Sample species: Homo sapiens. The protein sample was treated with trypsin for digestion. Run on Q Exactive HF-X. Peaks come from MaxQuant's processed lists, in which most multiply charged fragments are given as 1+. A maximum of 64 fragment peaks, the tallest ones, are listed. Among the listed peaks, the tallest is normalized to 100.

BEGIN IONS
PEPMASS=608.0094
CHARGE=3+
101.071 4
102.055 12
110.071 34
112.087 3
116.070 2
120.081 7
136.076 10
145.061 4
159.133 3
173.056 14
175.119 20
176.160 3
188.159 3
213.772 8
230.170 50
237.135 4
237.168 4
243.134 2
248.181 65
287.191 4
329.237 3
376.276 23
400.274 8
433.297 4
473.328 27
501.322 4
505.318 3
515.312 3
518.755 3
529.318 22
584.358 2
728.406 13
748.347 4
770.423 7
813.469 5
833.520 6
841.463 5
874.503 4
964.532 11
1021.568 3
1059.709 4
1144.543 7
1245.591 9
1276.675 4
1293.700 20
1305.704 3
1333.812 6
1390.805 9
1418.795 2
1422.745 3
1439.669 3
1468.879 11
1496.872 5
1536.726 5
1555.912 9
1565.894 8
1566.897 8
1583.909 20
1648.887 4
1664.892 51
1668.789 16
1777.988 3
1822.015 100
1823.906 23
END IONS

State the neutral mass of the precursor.
By the relation M = (m/z − 1.00728) × 3, M is 1821.006 Da.

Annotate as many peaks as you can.
175.119 -> y1, 728.406 -> y6, 1293.700 -> y12, 1422.745 -> y13, 287.191 -> b1, 400.274 -> b2, 529.318 -> b3, 770.423 -> b6, 841.463 -> b7, 1305.704 -> b11, 1418.795 -> b12, 964.532 -> y8-NH3, 1276.675 -> y12-NH3, 501.322 -> a3, 813.469 -> a7, 1390.805 -> a12, 1822.015 -> parent, 101.071 -> imm. Q, 102.055 -> imm. E, 112.087 -> imm. R-NH3, 230.170 -> tag ion

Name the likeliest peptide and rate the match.
(+229.16)-GLEPSGAPRPNLTQR [0.99]

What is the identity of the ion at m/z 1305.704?
The signal at m/z 1305.704 is annotated b11: the first 11 residues (GLEPSGAPRPN), charge 1+.